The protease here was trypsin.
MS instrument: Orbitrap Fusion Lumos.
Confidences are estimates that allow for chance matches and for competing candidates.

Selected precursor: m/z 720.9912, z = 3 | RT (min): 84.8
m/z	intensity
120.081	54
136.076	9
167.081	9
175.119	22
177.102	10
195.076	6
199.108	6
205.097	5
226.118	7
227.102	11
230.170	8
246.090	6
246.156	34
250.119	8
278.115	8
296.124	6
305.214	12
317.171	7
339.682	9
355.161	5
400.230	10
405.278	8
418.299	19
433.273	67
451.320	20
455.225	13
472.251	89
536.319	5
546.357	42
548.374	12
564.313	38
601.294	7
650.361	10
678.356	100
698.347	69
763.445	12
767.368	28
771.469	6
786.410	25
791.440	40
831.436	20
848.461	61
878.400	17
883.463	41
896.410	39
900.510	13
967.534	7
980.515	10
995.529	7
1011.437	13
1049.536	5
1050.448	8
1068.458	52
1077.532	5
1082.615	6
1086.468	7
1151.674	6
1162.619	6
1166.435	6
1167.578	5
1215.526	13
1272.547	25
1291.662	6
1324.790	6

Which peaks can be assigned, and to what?
175.119: y1+ +R, 246.156: y2+ +A, 472.251: y4+ +PE, 601.294: y5+ +E, 698.347: y6+ +P, 1166.435: y10+, 433.273: b1+ +[TMTpro]-Q, 564.313: b2+ +M, 678.356: b3+ +N, 791.440: b4+ +L, 848.461: b5+ +G, 995.529: b6+ +F, 1167.578: b8+ +GD, 455.225: y4-NH3+, 767.368: y7-H3PO4+, 896.410: y8-H3PO4+, 1011.437: y9-H3PO4+, 1068.458: y10-H3PO4+, 1215.526: y11-H3PO4+, 1272.547: y12-H3PO4+, 831.436: b5-NH3+, 405.278: a1+, 536.319: a2+, 650.361: a3+, 763.445: a4+, 967.534: a6+, 177.102: int GF-CO, 199.108: int PE-CO, 205.097: int GF, 227.102: int PE, 246.090: int MN, 120.081: imm(F), 305.214: intact tag

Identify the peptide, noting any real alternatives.
[TMTpro]-QMNLGFGDES[Phospho]PEPEAR
Confidence in the match: 0.99

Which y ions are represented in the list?
y1, y2, y4, y5, y6 and y10.

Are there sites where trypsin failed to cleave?
None present.

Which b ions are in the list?
b1, b2, b3, b4, b5, b6 and b8.

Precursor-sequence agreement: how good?
The m/z calculates to 720.9913, so the error is -0.1 ppm.